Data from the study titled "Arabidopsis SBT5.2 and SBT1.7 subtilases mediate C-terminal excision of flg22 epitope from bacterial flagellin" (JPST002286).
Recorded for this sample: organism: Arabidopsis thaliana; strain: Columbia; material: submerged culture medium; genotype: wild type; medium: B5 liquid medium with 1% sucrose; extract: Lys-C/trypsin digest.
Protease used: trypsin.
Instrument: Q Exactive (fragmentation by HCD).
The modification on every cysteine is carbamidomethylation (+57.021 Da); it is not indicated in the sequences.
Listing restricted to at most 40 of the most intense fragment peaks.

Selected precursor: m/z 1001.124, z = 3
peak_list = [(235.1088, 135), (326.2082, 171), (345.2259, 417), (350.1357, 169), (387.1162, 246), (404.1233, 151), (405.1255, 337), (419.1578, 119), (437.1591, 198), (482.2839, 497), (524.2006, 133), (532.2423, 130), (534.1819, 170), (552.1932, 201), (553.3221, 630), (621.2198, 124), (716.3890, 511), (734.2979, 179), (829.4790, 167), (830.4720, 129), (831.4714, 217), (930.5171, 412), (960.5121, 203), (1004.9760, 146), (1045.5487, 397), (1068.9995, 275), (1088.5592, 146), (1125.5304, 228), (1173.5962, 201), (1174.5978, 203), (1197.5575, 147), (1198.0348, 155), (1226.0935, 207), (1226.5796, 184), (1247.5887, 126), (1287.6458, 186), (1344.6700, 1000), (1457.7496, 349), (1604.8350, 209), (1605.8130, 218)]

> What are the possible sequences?
SDSDFSLIENCEFLGNQDTLYAHGLR
Reliability: firm, 99%

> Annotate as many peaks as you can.
ion	m/z
internal FS	235.1088
y3	345.2259
internal SDF	350.1357
b4-18	387.1162
internal ENC	404.1233
b4	405.1255
y4	482.2839
a5	524.2006
b5-18	534.1819
b5	552.1932
y5	553.3221
b6-18	621.2198
y6	716.3890
b7-18	734.2979
y7	829.4790
y8	930.5171
y9	1045.5487
y18^2+	1068.9995
y19^2+	1125.5304
y10	1173.5962
y10 isotope	1174.5978
y11	1287.6458
y12	1344.6700
y13	1457.7496
y14	1604.8350

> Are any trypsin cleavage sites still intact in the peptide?
None present.